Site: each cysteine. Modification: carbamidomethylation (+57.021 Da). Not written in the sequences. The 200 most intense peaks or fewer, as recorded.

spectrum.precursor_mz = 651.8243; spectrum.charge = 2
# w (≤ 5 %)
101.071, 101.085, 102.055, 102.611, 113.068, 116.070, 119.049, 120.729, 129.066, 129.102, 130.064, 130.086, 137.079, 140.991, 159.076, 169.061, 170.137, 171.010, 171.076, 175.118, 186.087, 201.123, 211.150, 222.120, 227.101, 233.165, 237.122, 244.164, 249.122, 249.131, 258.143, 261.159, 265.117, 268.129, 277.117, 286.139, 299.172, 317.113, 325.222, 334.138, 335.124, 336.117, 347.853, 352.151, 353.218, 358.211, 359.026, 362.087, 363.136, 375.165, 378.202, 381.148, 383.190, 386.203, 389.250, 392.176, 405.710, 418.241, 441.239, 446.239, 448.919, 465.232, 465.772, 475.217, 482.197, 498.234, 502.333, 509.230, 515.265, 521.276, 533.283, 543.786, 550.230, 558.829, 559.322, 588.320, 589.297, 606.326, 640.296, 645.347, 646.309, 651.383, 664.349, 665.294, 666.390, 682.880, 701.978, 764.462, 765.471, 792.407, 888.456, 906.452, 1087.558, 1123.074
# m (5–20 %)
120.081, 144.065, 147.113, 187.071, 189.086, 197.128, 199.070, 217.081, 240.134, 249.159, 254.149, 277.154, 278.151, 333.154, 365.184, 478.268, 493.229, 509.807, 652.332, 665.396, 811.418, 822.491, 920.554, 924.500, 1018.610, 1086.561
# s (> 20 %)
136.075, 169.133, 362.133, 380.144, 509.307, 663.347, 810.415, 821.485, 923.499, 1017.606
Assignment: DTYLFGQLSMK (99%)
Modifications: none
Elemental formula: C59H91N13O18S
Theoretical neutral mass: 1301.6326 Da
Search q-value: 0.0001
Measured neutral mass: 1301.634 Da
What each peak is: 101.071 (Imm-Q) | 120.081 (Imm-F) | 129.102 (y1-H2O) | 130.086 (y1-NH3) | 136.075 (Imm-Y) | 137.079 (Imm-Y isotope) | 147.113 (y1) | 186.087 (internal-GQ) | 189.086 (a2) | 199.070 (b2-H2O) | 201.123 (internal-LS) | 217.081 (b2) | 233.165 (internal-LF-CO) | 237.122 (internal-TY-CO) | 249.159 (internal-YL-CO) | 261.159 (internal-LF) | 265.117 (internal-TY) | 277.154 (internal-YL) | 278.151 (y2) | 299.172 (internal-GQL) | 333.154 (internal-FGQ) | 352.151 (a3) | 362.133 (b3-H2O) | 363.136 (b3-H2O isotope) | 365.184 (y3) | 378.202 (internal-TYL) | 380.144 (b3) | 381.148 (b3 isotope) | 386.203 (internal-GQLS) | 405.710 (y7++) | 446.239 (internal-LFGQ) | 465.232 (a4) | 475.217 (b4-H2O) | 478.268 (y4) | 493.229 (b4) | 543.786 (y9++) | 588.320 (y5-H2O) | 589.297 (y5-NH3) | 606.326 (y5) | 640.296 (b5) | 663.347 (y6) | 664.349 (y6 isotope) | 792.407 (y7-H2O) | 810.415 (y7) | 811.418 (y7 isotope) | 923.499 (y8) | 924.500 (y8 isotope) | 1086.561 (y9) | 1087.558 (y9 isotope)

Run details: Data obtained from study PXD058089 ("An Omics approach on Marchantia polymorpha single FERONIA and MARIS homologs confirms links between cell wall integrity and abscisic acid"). Sample from Marchantia polymorpha. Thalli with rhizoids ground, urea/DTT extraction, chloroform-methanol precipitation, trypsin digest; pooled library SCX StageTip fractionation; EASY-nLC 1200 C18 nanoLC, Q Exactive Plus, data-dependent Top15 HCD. Sample details: run type: fraction series; material: thallus with rhizoids; pooled conditions: Tak-1, Tak-2, Mpfer-1, Mpmri-1; extract: strong cation exchange fractionation; fraction: SCX fraction 6. The peptides come from proteins digested with trypsin. MS/MS on Q Exactive Plus, fragmentation by HCD.